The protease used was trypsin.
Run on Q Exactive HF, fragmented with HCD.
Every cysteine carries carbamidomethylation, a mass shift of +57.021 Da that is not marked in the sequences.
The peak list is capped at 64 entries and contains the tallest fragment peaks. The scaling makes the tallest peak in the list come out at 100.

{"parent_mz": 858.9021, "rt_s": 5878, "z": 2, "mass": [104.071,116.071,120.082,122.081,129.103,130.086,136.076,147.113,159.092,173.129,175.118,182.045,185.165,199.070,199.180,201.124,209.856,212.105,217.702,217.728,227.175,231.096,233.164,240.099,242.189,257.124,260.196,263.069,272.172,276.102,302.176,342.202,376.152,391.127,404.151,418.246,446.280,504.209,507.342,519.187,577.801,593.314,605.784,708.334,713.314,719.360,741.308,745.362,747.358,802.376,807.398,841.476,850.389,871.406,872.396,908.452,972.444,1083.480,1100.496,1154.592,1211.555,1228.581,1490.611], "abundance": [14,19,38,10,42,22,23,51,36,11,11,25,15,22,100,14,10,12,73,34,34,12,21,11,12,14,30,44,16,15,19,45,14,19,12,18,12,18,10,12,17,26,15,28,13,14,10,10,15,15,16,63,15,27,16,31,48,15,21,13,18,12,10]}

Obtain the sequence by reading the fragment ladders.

Precursor (2+) at m/z 858.9021: neutral mass 1715.790 Da.

y series, reading in from the C-terminus, initial value water plus a proton (19.018):
y1 147.113: +128.095 = K
y2 260.196: +113.083 = L/I
y3 446.280: +186.084 = W
y4 593.314: +147.034 = M(+15.99)
y5 708.334: +115.020 = D
y6 871.406: +163.072 = Y
y7 972.444: +101.038 = T
y8 1100.496: +128.052 = Q
y? 1490.611: +390.115 = a gap, left open
Last y -> MH+ (whole peptide): 226.19 = a mass that would fit L/I + L/I

The b series goes from the N-terminus, and its starting value is a proton (1.007):
b2 227.175: +226.168 = a mass that would fit L/I + L/I
b3 342.202: +115.027 = D
b? 745.362: +403.160 = a gap, left open

Between the cleavages of b 342.202 and y 1100.496, by the precursor mass: 275.11 = a gap that may be M(+15.99) + Q (this step gives no order)

Sequence with mass gaps: (226.168 Da)D(275.11 Da)QTYDM[Oxidation]WLK. Each L may be isoleucine.

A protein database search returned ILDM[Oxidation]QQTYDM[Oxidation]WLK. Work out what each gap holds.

226.168: IL, 226.168 by calculation
275.11: M[Oxidation]Q, 275.094 by calculation
Whole peptide: calculated 1715.790 Da, measured 1715.790.

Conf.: secure
Assignments:
147.11 → y1
260.20 → y2
446.28 → y3
593.31 → y4
708.33 → y5
871.41 → y6
972.44 → y7
1100.50 → y8
1228.58 → y9
1490.61 → y11
227.18 → b2
342.20 → b3
745.36 → b6
129.10 → y1-H2O
130.09 → y1-NH3
242.19 → y2-H2O
807.40 → y6-CH4SO
908.45 → y7-CH4SO
1083.48 → y8-NH3
1211.56 → y9-NH3
605.78 → y9-H2O 2+
199.18 → a2
850.39 → precursor-NH3 2+
257.12 → internal QQ
263.07 → internal DM[Oxidation]
276.10 → internal M[Oxidation]Q
376.15 → internal LDM[Oxidation]
391.13 → internal DM[Oxidation]Q
504.21 → internal LDM[Oxidation]Q
519.19 → internal DM[Oxidation]QQ
136.08 → immonium Y
159.09 → immonium W